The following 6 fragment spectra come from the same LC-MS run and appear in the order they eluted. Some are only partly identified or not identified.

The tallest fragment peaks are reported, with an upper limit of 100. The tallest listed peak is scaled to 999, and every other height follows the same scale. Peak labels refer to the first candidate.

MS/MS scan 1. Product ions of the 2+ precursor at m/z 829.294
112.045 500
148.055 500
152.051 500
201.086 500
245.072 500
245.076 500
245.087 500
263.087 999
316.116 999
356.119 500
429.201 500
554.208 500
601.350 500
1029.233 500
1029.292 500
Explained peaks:
b2: 201.086
y2-H2O: 245.076
y2: 263.087
b3: 316.116
b4: 429.201
y8: 1029.292
Rank 1: AEDLEAPT[Phospho]EDEDDE, probable

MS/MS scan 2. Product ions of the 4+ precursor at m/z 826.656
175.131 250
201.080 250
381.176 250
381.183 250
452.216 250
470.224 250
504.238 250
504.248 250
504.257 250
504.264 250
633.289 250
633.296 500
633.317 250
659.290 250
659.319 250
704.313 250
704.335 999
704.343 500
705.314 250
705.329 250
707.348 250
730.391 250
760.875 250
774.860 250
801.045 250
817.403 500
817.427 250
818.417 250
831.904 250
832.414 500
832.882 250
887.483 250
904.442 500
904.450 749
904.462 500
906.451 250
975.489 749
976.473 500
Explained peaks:
internal-PGPE: 381.176
internal-PGPEA: 452.216
y5: 504.257
y6: 633.296
b12-H3PO4 2+: 633.317
b7: 659.319
y7: 704.335
b20 3+: 705.329
y8: 817.427
b15 2+: 831.904
y9: 904.450
y19 2+: 906.451
y10: 975.489
Rank 1: RSSGVGDRRPS[Phospho]QEGLPGPEASQASLAESQGGR, outside chance; RS[Phospho]SGVGDRRPSQEGLPGPEASQASLAESQGGR, outside chance; RSS[Phospho]GVGDRRPSQEGLPGPEASQASLAESQGGR, outside chance; RSSGVGDRRPSQEGLPGPEAS[Phospho]QASLAESQGGR, outside chance

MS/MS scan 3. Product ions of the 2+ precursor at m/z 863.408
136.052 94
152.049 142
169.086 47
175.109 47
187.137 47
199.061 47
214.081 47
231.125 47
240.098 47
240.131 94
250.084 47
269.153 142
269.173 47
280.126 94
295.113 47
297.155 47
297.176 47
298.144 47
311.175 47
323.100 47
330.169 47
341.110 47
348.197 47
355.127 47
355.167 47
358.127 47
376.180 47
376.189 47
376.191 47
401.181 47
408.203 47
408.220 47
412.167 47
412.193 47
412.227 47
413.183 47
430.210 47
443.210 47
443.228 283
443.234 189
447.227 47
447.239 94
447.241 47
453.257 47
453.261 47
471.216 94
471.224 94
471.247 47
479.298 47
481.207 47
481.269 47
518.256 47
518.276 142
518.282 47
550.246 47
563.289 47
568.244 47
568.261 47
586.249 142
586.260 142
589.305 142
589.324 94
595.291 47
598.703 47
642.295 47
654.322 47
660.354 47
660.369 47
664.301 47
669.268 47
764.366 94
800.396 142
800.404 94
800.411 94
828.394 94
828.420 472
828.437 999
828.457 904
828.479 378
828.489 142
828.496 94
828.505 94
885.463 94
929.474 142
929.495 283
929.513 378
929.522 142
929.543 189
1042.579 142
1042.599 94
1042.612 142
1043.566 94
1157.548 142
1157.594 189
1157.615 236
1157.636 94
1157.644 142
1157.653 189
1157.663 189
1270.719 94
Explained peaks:
b3-H3PO4: 214.081
y3: 376.191
y4-NH3: 430.210
y4: 447.227
b6-H3PO4: 471.216
y5: 518.276
b7-H3PO4: 586.249
y6: 589.305
y7: 660.354
y9: 828.437
y10: 929.474
y11: 1042.579
y12: 1157.594
Rank 1: S[Phospho]SGGSIDLTPAAAAASNR, uncertain; SSGGS[Phospho]IDLTPAAAAASNR, outside chance; SS[Phospho]GGSIDLTPAAAAASNR, outside chance

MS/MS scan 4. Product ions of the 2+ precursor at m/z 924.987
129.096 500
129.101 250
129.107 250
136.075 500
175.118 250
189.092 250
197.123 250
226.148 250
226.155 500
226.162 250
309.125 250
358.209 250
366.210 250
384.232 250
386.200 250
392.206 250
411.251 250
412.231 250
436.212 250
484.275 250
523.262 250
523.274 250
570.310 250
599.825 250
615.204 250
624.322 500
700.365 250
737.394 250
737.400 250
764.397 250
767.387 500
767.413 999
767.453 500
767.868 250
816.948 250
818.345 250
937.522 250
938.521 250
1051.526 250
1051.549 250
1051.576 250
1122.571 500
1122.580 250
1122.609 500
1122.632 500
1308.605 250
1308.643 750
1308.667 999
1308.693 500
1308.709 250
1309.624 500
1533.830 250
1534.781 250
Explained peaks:
y1: 175.118
y4: 523.262
y5: 624.322
y6: 737.394
y14 2+: 767.413
y15 2+: 816.948
y8: 937.522
y8 iso1: 938.521
y9: 1051.549
y10: 1122.580
y12: 1308.643
b13-H2O: 1308.667
y14: 1533.830
Rank 1: TDVPKGEANSIITSFNR, secure

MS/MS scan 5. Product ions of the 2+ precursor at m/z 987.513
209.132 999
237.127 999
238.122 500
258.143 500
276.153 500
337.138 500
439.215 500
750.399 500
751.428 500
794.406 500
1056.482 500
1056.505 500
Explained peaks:
y2-H2O: 258.143
y2: 276.153
y3: 439.215
y6: 750.399
b11: 1056.505
Rank 1: HVGIDTFGASAPAPTLYEK, uncertain

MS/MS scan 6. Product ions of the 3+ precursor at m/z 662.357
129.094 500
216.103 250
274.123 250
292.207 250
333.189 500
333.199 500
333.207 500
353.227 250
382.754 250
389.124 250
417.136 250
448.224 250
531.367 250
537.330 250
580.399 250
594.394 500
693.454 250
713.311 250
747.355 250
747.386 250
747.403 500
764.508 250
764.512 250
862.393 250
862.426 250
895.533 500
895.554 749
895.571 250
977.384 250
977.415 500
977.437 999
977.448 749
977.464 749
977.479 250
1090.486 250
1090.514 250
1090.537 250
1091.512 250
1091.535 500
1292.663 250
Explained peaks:
y3-NH3 2+: 216.103
y2: 333.189
b8 2+: 382.754
y3: 448.224
b7: 693.454
y6: 747.355
b8: 764.508
y7: 862.393
b9: 895.533
y8: 977.415
y9: 1090.514
y9 iso1: 1091.512
Rank 1: VKPVGVLAMIDDGELDWK, probable

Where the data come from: The sample was sourced from Chlamydomonas reinhardtii. Digestion enzyme: trypsin. Data were collected on TripleTOF 5600.